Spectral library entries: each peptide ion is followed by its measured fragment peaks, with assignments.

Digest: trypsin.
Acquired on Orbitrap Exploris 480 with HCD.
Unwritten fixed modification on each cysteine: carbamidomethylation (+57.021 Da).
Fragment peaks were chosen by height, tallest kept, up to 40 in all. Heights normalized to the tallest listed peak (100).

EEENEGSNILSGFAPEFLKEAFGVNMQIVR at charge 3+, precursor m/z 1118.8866
102.0546 [14] <a1>
129.1015 [11]
175.1183 [13] <y1>
241.0804 [18] <b2-H2O>
244.0911 [15] <int(EN)>
259.0909 [16] <b2>
388.1346 [8] <b3>
484.1637 [10] <b4-H2O>
613.2073 [21] <b5-H2O>
614.1981 [9] <b5-NH3>
631.2153 [16] <b5>
696.3740 [12] <y12^2>
760.4100 [17] <y6>
826.4547 [9] <y14^2>
916.5009 [30] <y8>
939.4989 [79] <y16^2>
967.3516 [9]
975.0157 [39] <y17^2>
984.3810 [21] <b9-H2O>
1002.3979 [16] <b9>
1048.5496 [10] <y18^2>
1063.5668 [28] <y9>
1077.0670 [48] <y19^2>
1078.0494 [29]
1120.5774 [100] <y20^2>
1122.0557 [19]
1134.6014 [24] <y10>
1177.1171 [97] <y21^2>
1182.6105 [9]
1233.6536 [25] <y22^2>
1263.6436 [24] <y11>
1290.6846 [30] <y23^2>
1292.1619 [10]
1334.2015 [18] <y24^2>
1354.2010 [10] <y25-NH3^2>
1362.7129 [56] <y25^2>
1391.7463 [14] <y12>
1427.2333 [18] <y26^2>
1484.2502 [12] <y27^2>
1878.0083 [13] <y16>
Probability correct: 0.99